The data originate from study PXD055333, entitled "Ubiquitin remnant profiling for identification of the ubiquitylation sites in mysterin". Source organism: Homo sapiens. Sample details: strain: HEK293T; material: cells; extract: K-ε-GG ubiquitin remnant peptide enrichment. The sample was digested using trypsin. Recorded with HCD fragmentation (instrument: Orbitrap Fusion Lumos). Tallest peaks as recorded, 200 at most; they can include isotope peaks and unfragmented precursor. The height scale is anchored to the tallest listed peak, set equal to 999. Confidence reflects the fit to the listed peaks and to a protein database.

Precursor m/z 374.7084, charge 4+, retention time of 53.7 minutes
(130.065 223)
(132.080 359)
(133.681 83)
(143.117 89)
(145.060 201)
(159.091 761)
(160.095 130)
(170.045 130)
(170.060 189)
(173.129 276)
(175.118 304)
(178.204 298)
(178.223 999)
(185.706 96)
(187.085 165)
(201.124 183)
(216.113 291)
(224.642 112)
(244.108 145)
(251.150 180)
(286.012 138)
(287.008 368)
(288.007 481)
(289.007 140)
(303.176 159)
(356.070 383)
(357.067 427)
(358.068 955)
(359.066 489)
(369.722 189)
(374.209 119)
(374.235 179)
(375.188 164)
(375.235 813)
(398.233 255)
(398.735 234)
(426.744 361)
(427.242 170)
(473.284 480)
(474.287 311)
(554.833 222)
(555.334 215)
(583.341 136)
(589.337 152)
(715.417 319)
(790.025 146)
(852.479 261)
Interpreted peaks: 175.118: y1 +R; 303.176: y2 +Q; 473.284: y4 +GI; 715.417: y5 +K[+114.0429]; 852.479: y6 +H; 426.744: y6(2+); 583.341: y9(2+) +SLL; 145.060: b2 +SG; 159.091: W immonium; 160.095: W immonium M+1; 427.242: y6(2+) M+1; 474.287: y4 M+1
Best match: SGWSLLHK[+114.0429]GIQR - 0.99
Modifications: a diglycine remnant of ubiquitin on K8
Mass error: -0.7 ppm
Intensity explained: 27%
Cleavages seen: 7 of 11
Measured neutral mass: 1494.804 Da
Order not fixed by the main ion series: S1-G2, S4-L6, G9-I10